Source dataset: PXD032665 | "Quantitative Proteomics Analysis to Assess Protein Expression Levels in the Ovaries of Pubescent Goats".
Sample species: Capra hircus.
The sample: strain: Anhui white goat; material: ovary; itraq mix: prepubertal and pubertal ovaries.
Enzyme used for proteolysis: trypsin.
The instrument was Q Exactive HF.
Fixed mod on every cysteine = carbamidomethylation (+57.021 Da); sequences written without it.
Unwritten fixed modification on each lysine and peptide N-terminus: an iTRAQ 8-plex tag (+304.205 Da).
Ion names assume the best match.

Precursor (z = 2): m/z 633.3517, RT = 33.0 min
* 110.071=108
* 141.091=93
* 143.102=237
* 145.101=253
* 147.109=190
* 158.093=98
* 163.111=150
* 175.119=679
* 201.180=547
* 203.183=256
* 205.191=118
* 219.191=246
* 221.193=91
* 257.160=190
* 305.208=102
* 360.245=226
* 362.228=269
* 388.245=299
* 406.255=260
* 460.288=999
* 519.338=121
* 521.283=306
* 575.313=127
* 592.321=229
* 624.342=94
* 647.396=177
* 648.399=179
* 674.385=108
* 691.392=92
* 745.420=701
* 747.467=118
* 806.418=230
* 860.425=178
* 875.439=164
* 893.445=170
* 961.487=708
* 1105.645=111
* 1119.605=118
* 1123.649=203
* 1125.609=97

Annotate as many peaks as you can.
mz,ion
158.093,y1-NH3+
175.119,y1+
257.160,y2-NH3+
406.255,b1+
460.288,y4+
521.283,b2+
575.313,y5+
592.321,b3+
624.342,precursor-H2O++
674.385,y6+
691.392,b4+
745.420,y7+
806.418,b5+
875.439,b6-H2O+
893.445,b6+

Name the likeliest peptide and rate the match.
TDAVDSVVR, probability 99%

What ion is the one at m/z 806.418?
m/z 806.418 represents b5+, namely the first 5 residues (TDAVD), charge 1+.

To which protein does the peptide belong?
Staphylococcal nuclease domain-containing protein (SND1, A0A452FU71), residues 811 to 819; the same sequence is also encoded elsewhere (other genes: 5).

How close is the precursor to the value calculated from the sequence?
The theoretical value, m/z 633.3538, yields a relative error of -3.3 ppm.

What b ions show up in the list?
b1, b2, b3, b4, b5 and b6.